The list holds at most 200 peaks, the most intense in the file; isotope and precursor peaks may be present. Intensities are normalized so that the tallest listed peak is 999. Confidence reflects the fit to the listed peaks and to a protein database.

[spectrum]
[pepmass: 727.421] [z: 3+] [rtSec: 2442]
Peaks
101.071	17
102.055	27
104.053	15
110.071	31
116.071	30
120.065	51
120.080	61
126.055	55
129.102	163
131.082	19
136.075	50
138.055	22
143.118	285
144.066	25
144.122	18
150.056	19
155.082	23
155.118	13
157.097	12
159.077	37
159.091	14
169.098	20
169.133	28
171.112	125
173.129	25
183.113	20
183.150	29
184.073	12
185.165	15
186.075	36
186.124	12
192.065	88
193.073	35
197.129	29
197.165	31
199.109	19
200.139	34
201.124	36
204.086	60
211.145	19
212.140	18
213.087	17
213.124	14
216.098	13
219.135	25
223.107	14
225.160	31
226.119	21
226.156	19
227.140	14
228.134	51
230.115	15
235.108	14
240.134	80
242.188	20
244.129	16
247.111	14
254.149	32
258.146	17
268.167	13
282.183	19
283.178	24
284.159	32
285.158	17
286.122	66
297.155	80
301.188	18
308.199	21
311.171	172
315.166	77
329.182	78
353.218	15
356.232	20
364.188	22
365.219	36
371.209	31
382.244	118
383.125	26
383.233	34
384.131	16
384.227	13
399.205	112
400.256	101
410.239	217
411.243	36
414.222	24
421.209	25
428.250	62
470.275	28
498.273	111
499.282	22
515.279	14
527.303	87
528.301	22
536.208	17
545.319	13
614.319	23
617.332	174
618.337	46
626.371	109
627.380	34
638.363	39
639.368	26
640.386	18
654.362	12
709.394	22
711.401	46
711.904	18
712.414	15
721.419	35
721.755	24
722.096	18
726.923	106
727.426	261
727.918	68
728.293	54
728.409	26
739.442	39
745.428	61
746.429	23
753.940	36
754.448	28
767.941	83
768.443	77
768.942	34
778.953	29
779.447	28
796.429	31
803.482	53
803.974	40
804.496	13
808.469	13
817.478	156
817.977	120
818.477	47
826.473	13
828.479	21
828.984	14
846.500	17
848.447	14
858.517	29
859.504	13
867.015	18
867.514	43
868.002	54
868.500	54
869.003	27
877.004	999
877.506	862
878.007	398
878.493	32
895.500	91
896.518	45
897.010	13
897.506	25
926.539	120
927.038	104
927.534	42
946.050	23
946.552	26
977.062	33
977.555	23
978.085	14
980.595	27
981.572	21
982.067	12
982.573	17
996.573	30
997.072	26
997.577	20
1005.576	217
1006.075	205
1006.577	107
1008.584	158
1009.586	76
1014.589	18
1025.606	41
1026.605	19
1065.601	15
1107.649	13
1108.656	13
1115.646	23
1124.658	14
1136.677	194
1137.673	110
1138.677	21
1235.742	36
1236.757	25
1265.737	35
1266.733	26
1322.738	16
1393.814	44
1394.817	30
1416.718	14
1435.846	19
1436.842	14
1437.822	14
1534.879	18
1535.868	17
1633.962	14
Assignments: 120.065 [y1], 219.135 [y2], 617.332 [y6], 745.428 [y7], 858.517 [y8], 1115.646 [y11], 778.953 [y15(2+)], 828.479 [y16(2+)], 877.004 [y17(2+)], 926.539 [y18(2+)], 977.062 [y19(2+)], 1005.576 [y20(2+)], 171.112 [b2], 228.134 [b3], 329.182 [b4], 428.250 [b5], 1065.601 [b11], 1322.738 [b14], 859.504 [b18(2+)], 981.572 [b20(2+)], 102.055 [y1-18], 201.124 [y2-18], 868.002 [y17-18(2+)], 311.171 [b4-18], 410.239 [b5-18], 143.118 [a2], 200.139 [a3], 301.188 [a4], 400.256 [a5], 721.419 [prec-18(3+)], 129.102 [int. VG-28], 131.082 [int. GT-28], 155.082 [int. PG], 157.097 [int. VG], 159.077 [int. GT], 169.133 [int. VP-28], 197.129 [int. VP], 226.156 [int. KP], 240.134 [int. GTV-18], 242.188 [int. IK], 254.149 [int. PVG], 258.146 [int. GTV], 283.178 [int. KPG], 286.122 [int. PGM], 353.218 [int. VPVG], 399.205 [int. PGML], 498.273 [int. PGMLV], 638.363 [int. PVGRVE], 104.053 [immonium M], 144.122 [a2+i], 411.243 [b5-18+i], 618.337 [y6+i], 639.368 [int. PVGRVE+i], 721.755 [prec-18(3+)+i], 722.096 [prec-18(3+)+2i], 746.429 [y7+i], 828.984 [y16(2+)+i], 868.500 [y17-18(2+)+i], 869.003 [y17-18(2+)+2i], 877.506 [y17(2+)+i], 878.007 [y17(2+)+2i], 927.038 [y18(2+)+i], 927.534 [y18(2+)+2i], 977.555 [y19(2+)+i], 982.067 [b20(2+)+i], 982.573 [b20(2+)+2i], 1006.075 [y20(2+)+i], 1006.577 [y20(2+)+2i]
Putative IDs:
  GIGTVPVGRVETGVIKPGMLVT [high]
Modified residues: none | Formula: C97H170N26O28S | Matched intensity: 55% | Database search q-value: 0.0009 | Protein match: Elongation factor 1-alpha (LOC103514985, A0A1S3DCE5) | Observed mass: 2179.241 Da | Residues whose order the peaks leave open: G1-I2, G8-E11, T12-V14, P17-G18, M19-L20

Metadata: The sample originates from Diaphorina citri. Digestion enzyme: none used. Acquired on Orbitrap Fusion Lumos.